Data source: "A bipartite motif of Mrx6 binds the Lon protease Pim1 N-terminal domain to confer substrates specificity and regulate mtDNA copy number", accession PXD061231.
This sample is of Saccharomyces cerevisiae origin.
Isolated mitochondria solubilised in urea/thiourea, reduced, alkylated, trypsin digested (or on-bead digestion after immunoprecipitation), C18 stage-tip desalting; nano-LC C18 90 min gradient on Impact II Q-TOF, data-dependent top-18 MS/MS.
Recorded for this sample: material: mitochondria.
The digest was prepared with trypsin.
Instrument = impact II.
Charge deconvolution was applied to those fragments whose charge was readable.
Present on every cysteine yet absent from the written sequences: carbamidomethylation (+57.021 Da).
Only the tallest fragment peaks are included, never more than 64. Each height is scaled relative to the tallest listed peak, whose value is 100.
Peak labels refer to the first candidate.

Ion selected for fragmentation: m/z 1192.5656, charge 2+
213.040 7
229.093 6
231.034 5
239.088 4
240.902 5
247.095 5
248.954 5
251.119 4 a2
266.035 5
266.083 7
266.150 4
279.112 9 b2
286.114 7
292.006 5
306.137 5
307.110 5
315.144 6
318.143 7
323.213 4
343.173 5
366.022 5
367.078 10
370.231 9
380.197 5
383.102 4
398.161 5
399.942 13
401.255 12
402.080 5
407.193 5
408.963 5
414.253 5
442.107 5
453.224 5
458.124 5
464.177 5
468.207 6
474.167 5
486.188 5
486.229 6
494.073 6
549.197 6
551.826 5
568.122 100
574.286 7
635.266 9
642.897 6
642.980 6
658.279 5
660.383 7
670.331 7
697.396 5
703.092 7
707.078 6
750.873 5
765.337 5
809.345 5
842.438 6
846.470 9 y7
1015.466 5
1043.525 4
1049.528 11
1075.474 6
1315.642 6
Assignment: MFVGNNPNVDFTSDPFVNIEK
Match confidence: 60%
Lower-ranked matches: other (confidence 40%)
Precursor neutral mass: 2383.117 Da